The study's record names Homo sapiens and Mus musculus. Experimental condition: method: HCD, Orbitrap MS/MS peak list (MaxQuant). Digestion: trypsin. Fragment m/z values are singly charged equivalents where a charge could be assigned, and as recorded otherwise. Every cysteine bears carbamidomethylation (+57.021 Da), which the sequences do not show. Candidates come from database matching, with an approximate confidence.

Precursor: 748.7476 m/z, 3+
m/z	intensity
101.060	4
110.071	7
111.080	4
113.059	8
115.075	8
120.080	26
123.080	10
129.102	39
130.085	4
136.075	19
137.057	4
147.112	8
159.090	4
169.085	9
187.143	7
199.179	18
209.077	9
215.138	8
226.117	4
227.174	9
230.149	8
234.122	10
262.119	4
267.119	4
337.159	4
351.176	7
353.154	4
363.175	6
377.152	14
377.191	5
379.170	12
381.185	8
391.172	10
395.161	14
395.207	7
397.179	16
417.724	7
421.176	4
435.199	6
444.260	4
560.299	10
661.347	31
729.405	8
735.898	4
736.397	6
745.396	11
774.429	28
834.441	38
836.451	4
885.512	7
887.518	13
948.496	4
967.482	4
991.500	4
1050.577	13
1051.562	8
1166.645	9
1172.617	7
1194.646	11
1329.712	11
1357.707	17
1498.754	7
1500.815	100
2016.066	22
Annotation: F immonium (120.08), y1-H2O (129.10), y1-NH3 (130.09), Y immonium (136.08), y1 (147.11), b2 (230.15), y8++ (444.26), y5 (560.30), y6 (661.35), b12++ (735.90), b12++ iso1 (736.40), y7 (774.43), y8 (887.52), y9 (1050.58), a10 (1166.65), b10 (1194.65), a11 (1329.71), b11 (1357.71)
Assignment: TKNFDKLSFLYLITGNLEK
Posterior probability: 0.90
Modifications: none
Formula: C105H166N24O30
Calculated mass: 2243.2202 Da
Precursor mass error: +0.4 ppm
Matched intensity: 35%
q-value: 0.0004
Residues the ladder does not order: T1-K2, N3-L10, G15-E18